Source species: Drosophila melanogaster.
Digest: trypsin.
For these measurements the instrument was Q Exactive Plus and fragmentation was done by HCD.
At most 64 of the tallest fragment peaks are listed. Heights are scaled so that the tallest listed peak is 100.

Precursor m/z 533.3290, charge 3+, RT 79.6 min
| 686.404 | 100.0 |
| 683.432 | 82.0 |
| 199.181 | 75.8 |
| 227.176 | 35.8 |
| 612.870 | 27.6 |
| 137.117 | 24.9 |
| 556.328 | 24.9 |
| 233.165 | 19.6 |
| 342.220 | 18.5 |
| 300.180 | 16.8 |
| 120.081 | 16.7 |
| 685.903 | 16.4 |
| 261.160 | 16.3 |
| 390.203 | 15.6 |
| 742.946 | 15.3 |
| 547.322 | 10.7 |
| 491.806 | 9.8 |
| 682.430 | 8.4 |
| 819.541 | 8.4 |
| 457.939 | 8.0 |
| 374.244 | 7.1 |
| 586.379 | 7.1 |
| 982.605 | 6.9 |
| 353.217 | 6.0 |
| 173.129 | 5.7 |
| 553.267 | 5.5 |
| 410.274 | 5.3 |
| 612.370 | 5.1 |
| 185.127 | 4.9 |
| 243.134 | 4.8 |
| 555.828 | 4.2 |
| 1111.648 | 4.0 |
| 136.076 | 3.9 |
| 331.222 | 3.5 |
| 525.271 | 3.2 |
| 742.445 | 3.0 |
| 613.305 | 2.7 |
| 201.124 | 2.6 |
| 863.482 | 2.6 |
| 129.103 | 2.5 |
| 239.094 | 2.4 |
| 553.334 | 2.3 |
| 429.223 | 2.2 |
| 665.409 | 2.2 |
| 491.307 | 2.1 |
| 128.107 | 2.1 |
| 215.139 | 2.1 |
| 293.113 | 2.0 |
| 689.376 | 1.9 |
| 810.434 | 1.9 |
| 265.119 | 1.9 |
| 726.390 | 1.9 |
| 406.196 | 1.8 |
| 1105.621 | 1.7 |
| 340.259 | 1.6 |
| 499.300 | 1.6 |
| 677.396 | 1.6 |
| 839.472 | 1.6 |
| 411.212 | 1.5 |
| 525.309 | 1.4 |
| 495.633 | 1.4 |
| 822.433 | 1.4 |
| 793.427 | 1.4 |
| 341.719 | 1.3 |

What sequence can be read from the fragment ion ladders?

Precursor m/z 533.3290 at 3+ works out to 1596.965 Da neutral mass.

The y-ion series, read from the C-terminus, with a start of 19.018 (water plus a proton):
y1 185.127: +166.109 = R(+10.01)
y3 353.217: +168.090 = a gap that fits A + P (order open)
y(n) 586.379: +233.162 = an unresolved gap
y(n) 683.432: +97.053 = P
y(n) 819.541: +136.109 = K(+8.01)
y(n) 982.605: +163.064 = Y
y(n) 1111.648: +129.043 = E
From the final y ion to the whole peptide (MH+): 486.32 = an unresolved gap

b ladder as read from the N-terminus, with a proton (1.007) as the base:
b2 227.176: +226.169 = maybe L/I + L/I
b3 374.244: +147.068 = F

From b 374.244, y 1111.648 and the neutral mass: 113.09 = L/I

Reading, N- to C-terminus: <gap 226.169>FLEYK[+8.0142]P<gap 233.162><gap 168.090>R[+10.0083] (unresolved stretches are given as masses). Mass does not tell L from I, so L stands for either.

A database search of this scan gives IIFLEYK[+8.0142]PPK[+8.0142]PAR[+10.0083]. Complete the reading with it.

226.169 = II (calculated 226.168)
233.162 = PK[+8.0142] (calculated 233.162)
168.090 = PA (calculated 168.090)
Calculated mass 1596.960 Da; observed 1596.965 Da.

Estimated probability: 0.99
Peak identities: y11²⁺ (686.404), y6 (683.432), a2 (199.181), b2 (227.176), y10²⁺ (612.870), y9²⁺ (556.328), int(IF-CO) (233.165), y6²⁺ (342.220), int(YK[+8.0142]) (300.180), imm. F (120.081), int(IF) (261.160), int(FLE) (390.203), y12²⁺ (742.946), y9-H2O²⁺ (547.322), y8²⁺ (491.806), y7 (819.541), y11³⁺ (457.939), b3 (374.244), y5 (586.379), y8 (982.605), y3 (353.217), int(FLEY) (553.267), y7²⁺ (410.274), y1 (185.127), int(LE) (243.134), y9 (1111.648), imm. Y (136.076), int(K[+8.0142]PP) (331.222), int(EYK[+8.0142]) (429.223), int(LE-CO) (215.139), int(EY) (293.113), int(EY-CO) (265.119), int(LEY) (406.196), y11-H2O²⁺ (677.396), int(EYK[+8.0142]-H2O) (411.212), y12³⁺ (495.633)